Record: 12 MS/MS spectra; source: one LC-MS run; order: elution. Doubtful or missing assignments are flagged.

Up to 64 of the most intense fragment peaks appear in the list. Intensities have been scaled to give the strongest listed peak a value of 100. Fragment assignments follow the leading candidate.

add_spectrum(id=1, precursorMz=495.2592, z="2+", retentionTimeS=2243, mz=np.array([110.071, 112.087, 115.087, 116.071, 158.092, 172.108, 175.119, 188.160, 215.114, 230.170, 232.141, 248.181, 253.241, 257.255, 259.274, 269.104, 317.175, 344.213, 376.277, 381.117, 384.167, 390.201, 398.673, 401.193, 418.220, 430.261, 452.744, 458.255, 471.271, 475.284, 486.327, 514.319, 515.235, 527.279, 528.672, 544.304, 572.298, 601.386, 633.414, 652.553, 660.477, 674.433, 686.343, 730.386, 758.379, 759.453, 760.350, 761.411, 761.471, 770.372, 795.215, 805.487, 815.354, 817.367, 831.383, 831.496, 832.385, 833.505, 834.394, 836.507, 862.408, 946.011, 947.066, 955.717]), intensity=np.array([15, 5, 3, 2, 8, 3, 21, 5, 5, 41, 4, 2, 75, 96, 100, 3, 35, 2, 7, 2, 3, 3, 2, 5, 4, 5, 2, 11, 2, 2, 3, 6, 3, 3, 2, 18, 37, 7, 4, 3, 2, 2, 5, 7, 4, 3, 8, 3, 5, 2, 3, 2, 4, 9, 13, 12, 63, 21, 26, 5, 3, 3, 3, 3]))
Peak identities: 175.119 -> y1, 232.141 -> y2, 418.220 -> y3, 344.213 -> b2, 458.255 -> b3, 572.298 -> b4, 758.379 -> b5, 158.092 -> y1-NH3, 215.114 -> y2-NH3, 401.193 -> y3-NH3, 515.235 -> y4-NH3, 430.261 -> a3, 544.304 -> a4, 730.386 -> a5, 112.087 -> imm. R-NH3, 230.170 -> tag ion
Possible sequences:
* [TMT6plex]-GGNNWGR	fairly confident, 90%
Share of listed intensity explained: 23%
Bond coverage: 5 of 6
Precursor neutral mass: 988.504 Da

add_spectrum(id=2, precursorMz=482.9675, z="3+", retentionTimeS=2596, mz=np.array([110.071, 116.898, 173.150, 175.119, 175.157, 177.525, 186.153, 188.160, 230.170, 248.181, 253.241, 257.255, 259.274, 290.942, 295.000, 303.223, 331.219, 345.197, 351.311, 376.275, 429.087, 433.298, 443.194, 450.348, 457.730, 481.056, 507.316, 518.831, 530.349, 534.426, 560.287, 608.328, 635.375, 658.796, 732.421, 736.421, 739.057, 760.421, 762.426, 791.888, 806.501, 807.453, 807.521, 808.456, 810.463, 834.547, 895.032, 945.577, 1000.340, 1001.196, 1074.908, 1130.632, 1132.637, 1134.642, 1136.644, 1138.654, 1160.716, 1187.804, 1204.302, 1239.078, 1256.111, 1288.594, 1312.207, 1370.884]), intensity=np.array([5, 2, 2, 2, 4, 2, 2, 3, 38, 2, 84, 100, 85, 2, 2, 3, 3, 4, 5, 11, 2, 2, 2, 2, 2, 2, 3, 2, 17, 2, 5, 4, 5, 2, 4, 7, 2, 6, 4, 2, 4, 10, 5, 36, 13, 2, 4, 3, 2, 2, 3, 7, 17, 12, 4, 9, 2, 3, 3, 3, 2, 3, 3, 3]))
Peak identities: 376.275 -> y1, 433.298 -> y2, 530.349 -> y3, 345.197 -> b1, 560.287 -> b3, 230.170 -> tag ion
Possible sequences:
* [TMT6plex]-DTNK[TMT6plex]PGK[TMT6plex]	fairly confident, 90%
Share of listed intensity explained: 13%
Bond coverage: 5 of 6
Precursor neutral mass: 1445.881 Da

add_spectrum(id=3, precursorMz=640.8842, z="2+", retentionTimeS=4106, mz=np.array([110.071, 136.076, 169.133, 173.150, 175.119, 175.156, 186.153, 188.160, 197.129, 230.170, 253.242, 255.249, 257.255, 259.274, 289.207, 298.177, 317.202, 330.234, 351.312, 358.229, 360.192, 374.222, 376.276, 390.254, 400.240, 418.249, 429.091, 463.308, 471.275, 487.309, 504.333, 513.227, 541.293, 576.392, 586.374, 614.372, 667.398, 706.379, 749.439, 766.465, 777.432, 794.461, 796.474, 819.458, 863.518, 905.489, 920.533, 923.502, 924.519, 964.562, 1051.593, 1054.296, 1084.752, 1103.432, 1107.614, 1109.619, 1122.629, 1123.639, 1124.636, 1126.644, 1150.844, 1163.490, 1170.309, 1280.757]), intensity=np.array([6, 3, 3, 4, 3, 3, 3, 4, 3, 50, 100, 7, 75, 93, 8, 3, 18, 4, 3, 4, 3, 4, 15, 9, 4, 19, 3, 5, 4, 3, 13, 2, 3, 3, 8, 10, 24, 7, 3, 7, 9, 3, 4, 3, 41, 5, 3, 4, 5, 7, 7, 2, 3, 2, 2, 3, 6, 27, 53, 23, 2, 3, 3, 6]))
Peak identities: 376.276 -> y1, 504.333 -> y2, 667.398 -> y3, 766.465 -> y4, 863.518 -> y5, 964.562 -> y6, 317.202 -> b1, 418.249 -> b2, 614.372 -> b4, 777.432 -> b5, 905.489 -> b6, 749.439 -> y4-NH3, 400.240 -> b2-H2O, 289.207 -> a1, 390.254 -> a2, 487.309 -> a3, 586.374 -> a4, 1280.757 -> prec, 298.177 -> internal-TPV, 360.192 -> internal-PVY, 136.076 -> imm. Y, 230.170 -> tag ion
Possible sequences:
* [TMT6plex]-STPVYQK[TMT6plex]	confident, 99%
Share of listed intensity explained: 34%
Bond coverage: 6 of 6
Precursor neutral mass: 1279.754 Da

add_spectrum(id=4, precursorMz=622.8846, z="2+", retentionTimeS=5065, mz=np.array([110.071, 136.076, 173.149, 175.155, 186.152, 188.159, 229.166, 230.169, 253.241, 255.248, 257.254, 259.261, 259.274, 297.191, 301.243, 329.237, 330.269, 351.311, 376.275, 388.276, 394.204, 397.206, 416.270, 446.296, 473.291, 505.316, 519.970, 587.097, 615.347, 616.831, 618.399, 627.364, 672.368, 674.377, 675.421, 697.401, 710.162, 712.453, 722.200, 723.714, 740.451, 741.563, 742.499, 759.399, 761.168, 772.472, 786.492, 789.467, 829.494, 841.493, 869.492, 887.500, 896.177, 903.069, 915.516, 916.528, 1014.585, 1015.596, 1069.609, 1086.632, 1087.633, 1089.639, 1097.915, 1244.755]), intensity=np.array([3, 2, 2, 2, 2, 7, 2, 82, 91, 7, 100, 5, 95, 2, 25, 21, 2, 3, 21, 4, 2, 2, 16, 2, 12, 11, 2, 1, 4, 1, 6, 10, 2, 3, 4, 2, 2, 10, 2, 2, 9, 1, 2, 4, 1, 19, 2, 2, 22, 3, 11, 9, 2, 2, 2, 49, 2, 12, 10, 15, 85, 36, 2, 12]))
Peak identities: 376.275 -> y1, 505.316 -> y2, 618.399 -> y3, 675.421 -> y4, 772.472 -> y5, 829.494 -> y6, 916.528 -> y7, 329.237 -> b1, 416.270 -> b2, 473.291 -> b3, 627.364 -> b5, 740.451 -> b6, 869.492 -> b7, 301.243 -> a1, 388.276 -> a2, 712.453 -> a6, 841.493 -> a7, 1244.755 -> prec, 397.206 -> internal-PGLE, 230.169 -> tag ion
Possible sequences:
* [TMT6plex]-VSGPGLEK[TMT6plex]	confident, 99%
Share of listed intensity explained: 39%
Bond coverage: 7 of 7
Precursor neutral mass: 1243.755 Da

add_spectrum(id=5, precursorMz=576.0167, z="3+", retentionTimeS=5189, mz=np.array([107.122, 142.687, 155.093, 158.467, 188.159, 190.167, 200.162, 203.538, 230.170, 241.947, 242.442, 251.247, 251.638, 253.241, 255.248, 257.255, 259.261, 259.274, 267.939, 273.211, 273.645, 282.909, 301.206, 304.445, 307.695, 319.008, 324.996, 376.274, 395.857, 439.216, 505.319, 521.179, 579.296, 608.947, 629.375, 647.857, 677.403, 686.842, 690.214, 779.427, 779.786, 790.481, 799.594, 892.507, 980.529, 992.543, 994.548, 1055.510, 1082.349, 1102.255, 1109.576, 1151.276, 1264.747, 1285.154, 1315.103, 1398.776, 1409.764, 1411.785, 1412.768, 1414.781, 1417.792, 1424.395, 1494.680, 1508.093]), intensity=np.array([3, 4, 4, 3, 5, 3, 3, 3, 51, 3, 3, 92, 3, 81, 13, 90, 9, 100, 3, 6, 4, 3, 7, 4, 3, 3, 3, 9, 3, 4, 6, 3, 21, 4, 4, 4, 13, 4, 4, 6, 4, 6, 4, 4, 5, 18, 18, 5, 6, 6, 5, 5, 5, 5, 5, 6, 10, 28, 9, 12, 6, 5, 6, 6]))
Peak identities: 376.274 -> y1, 505.319 -> y2, 677.403 -> y4, 790.481 -> y5, 301.206 -> b1, 579.296 -> b3, 273.211 -> a1, 230.170 -> tag ion
Possible sequences:
* [TMT6plex]-AYDK[TMT6plex]ITAEK[TMT6plex]	fairly confident, 90%
Share of listed intensity explained: 15%
Bond coverage: 6 of 8
Precursor neutral mass: 1725.028 Da

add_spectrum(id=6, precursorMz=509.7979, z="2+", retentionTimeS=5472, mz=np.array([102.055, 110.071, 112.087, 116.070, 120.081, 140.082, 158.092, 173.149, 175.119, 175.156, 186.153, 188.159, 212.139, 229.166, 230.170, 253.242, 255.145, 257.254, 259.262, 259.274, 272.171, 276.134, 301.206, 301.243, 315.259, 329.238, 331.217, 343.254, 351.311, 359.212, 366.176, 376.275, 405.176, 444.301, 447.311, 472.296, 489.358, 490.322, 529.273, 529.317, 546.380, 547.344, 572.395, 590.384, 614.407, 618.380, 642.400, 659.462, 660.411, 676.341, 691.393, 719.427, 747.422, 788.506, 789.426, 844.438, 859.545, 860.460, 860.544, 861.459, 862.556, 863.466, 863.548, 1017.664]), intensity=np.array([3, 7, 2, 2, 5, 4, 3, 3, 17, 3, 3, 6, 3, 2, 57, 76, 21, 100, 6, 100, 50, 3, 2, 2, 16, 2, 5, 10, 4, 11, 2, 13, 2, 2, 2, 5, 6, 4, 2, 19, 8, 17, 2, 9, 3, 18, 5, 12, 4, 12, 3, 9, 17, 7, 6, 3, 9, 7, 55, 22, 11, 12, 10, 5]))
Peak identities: 175.119 -> y1, 272.171 -> y2, 529.273 -> y5, 676.341 -> y6, 343.254 -> b1, 490.322 -> b2, 547.344 -> b3, 618.380 -> b4, 747.422 -> b5, 158.092 -> y1-NH3, 255.145 -> y2-NH3, 315.259 -> a1, 590.384 -> a4, 719.427 -> a5, 276.134 -> internal-FGA, 405.176 -> internal-FGAE, 102.055 -> imm. E, 112.087 -> imm. R-NH3, 120.081 -> imm. F, 230.170 -> tag ion
Possible sequences:
* [TMT6plex]-IFGAEPR	confident, 99%
Share of listed intensity explained: 33%
Bond coverage: 6 of 6
Precursor neutral mass: 1017.581 Da

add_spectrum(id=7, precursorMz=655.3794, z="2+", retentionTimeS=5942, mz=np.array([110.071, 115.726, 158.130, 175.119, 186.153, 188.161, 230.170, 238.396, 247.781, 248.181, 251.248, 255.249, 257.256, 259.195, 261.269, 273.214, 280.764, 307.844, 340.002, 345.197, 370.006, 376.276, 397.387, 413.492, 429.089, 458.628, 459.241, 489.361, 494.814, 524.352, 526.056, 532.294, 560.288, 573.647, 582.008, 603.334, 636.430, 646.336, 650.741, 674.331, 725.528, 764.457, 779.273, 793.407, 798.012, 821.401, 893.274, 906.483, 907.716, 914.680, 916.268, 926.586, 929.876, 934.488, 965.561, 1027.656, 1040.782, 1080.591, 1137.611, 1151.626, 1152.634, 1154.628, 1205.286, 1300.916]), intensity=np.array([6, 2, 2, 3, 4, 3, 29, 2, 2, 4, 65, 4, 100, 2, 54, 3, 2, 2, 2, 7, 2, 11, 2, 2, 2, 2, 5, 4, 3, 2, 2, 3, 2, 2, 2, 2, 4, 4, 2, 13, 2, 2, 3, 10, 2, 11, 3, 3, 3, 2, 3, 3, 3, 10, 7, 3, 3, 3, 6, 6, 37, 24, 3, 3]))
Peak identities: 376.276 -> y1, 489.361 -> y2, 636.430 -> y3, 965.561 -> y6, 345.197 -> b1, 459.241 -> b2, 560.288 -> b3, 674.331 -> b4, 821.401 -> b5, 934.488 -> b6, 532.294 -> a3, 646.336 -> a4, 793.407 -> a5, 230.170 -> tag ion
Possible sequences:
* [TMT6plex]-DNTNFLK[TMT6plex]	fairly confident, 90%
Share of listed intensity explained: 23%
Bond coverage: 6 of 6
Precursor neutral mass: 1308.744 Da

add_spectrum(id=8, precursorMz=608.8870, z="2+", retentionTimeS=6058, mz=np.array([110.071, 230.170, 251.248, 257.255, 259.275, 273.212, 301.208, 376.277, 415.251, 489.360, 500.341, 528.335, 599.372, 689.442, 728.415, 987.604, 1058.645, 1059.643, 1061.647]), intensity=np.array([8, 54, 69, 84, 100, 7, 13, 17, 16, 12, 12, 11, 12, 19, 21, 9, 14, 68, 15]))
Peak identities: 376.277 -> y1, 489.360 -> y2, 689.442 -> y4, 301.208 -> b1, 415.251 -> b2, 528.335 -> b3, 599.372 -> b4, 728.415 -> b5, 273.212 -> a1, 500.341 -> a3, 230.170 -> tag ion
Possible sequences:
* [TMT6plex]-ANIAELK[TMT6plex]	leaning, 75%
* [TMT6plex]-ANLAEIK[TMT6plex]	doubtful, 25%
Mass alone cannot separate the I and L versions.
Precursor neutral mass: 1215.759 Da

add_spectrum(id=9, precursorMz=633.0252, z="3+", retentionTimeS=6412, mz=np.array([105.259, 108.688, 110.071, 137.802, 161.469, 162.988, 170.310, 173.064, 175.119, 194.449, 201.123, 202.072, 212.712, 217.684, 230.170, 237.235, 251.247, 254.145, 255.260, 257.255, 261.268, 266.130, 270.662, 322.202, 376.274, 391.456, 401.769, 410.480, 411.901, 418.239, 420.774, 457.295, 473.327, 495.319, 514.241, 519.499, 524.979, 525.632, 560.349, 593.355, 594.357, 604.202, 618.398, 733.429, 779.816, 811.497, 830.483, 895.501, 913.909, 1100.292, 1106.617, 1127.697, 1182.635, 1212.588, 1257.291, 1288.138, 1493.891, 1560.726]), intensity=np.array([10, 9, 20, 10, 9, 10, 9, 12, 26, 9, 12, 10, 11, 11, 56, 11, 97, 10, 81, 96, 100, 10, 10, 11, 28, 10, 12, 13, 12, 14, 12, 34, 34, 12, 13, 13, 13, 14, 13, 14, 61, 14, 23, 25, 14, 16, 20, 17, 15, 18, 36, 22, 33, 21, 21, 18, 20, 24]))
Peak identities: 376.274 -> y1, 618.398 -> y3, 733.429 -> y4, 830.483 -> y5, 457.295 -> b2, 594.357 -> b3, 895.501 -> b6, 110.071 -> imm. H, 230.170 -> tag ion
Possible sequences:
* [TMT6plex]-INHVAMATPDIEK[TMT6plex]	confident, 99%
Share of listed intensity explained: 21%
Bond coverage: 7 of 12
Precursor neutral mass: 1896.054 Da

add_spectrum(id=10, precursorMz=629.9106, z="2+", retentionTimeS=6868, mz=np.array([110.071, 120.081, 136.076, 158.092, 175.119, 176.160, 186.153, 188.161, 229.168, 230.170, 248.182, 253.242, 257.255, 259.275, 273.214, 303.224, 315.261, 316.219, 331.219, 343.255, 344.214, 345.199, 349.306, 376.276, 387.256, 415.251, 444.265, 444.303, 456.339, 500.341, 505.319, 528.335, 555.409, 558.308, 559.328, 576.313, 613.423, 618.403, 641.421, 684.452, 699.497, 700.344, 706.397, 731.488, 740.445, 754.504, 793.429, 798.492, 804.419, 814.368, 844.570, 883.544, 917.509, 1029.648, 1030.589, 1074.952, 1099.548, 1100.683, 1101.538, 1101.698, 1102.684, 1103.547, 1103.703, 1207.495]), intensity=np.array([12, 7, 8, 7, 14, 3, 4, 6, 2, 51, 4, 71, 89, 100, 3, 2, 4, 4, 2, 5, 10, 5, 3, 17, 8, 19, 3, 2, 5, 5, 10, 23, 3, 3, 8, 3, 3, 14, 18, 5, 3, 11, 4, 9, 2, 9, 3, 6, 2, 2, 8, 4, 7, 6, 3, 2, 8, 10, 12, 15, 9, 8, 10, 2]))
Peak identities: 376.276 -> y1, 505.319 -> y2, 618.403 -> y3, 731.488 -> y4, 844.570 -> y5, 344.214 -> b1, 415.251 -> b2, 528.335 -> b3, 641.421 -> b4, 754.504 -> b5, 883.544 -> b6, 316.219 -> a1, 387.256 -> a2, 500.341 -> a3, 613.423 -> a4, 230.170 -> tag ion
Possible sequences:
* [TMT6plex]-NALILEK[TMT6plex]	confident, 99%
Share of listed intensity explained: 29%
Bond coverage: 6 of 6
Precursor neutral mass: 1257.807 Da
Probable second peptide in the scan: [TMT6plex]-LIVENLSSR/2 at m/z 630.38, with 175.119 -> y1, 456.339 -> b2, 555.409 -> b3, 576.313 -> y5, 684.452 -> b4, 798.492 -> b5, 804.419 -> y7, 917.509 -> y8

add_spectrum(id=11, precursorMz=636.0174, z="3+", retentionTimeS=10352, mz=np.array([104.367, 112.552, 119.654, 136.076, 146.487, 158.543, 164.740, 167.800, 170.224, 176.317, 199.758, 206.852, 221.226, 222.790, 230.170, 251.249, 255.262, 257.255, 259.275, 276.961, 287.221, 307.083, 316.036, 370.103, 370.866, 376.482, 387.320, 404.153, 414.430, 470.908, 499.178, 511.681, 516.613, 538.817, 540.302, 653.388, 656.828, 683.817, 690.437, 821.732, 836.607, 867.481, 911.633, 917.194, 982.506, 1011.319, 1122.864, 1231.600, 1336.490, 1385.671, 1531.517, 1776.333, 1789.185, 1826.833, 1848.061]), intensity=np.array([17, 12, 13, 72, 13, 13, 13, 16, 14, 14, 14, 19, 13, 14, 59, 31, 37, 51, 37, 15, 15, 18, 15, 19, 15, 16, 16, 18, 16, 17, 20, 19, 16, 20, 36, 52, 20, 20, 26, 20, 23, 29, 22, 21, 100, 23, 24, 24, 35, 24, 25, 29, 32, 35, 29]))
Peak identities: 690.437 -> y4, 540.302 -> b2, 653.388 -> b3, 867.481 -> b5, 982.506 -> b6, 136.076 -> imm. Y, 230.170 -> tag ion
Possible sequences:
* [TMT6plex]-YFLVDDYASLNK[TMT6plex]	fairly confident, 90%
Share of listed intensity explained: 27%
Bond coverage: 5 of 11
Precursor neutral mass: 1905.030 Da

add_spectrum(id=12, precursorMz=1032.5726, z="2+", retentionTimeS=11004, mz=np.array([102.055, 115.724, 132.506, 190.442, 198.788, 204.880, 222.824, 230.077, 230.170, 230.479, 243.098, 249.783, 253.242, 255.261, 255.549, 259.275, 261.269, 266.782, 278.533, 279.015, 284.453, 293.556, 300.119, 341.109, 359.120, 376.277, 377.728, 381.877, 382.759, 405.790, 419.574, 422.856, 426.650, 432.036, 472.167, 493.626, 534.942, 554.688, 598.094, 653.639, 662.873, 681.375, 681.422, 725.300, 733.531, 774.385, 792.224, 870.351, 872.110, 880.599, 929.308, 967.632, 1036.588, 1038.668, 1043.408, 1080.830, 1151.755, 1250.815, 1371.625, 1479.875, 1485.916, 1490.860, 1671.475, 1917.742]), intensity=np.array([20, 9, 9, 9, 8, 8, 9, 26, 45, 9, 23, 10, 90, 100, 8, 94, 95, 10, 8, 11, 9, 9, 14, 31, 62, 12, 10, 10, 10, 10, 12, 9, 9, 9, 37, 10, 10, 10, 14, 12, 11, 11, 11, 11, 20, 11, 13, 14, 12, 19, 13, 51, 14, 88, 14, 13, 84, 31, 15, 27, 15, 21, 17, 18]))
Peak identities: 376.277 -> y1, 733.531 -> y2, 880.599 -> y3, 967.632 -> y4, 1038.668 -> y5, 1151.755 -> y6, 1250.815 -> y7, 1479.875 -> y9, 243.098 -> b2, 300.119 -> b3, 472.167 -> b5, 230.077 -> internal-GGD, 359.120 -> internal-EGGD, 102.055 -> imm. E, 230.170 -> tag ion
Possible sequences:
* [Acetyl]-AEGGDINDVIASFK[TMT6plex]K[TMT6plex]	confident, 99%
Share of listed intensity explained: 38%
Bond coverage: 11 of 14
Precursor neutral mass: 2063.131 Da

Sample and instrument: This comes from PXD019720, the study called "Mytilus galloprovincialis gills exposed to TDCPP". Taxon: Mytilus galloprovincialis. Conditions of this sample: run type: fraction series; material: gills; mixed conditions: control, solvent control (acetone) and TDCPP 10 µg/L at 7 and 28 days; extract: high pH reversed-phase peptide fraction; fraction: fraction 5. Digest: trypsin. Data were collected on LTQ Orbitrap Elite.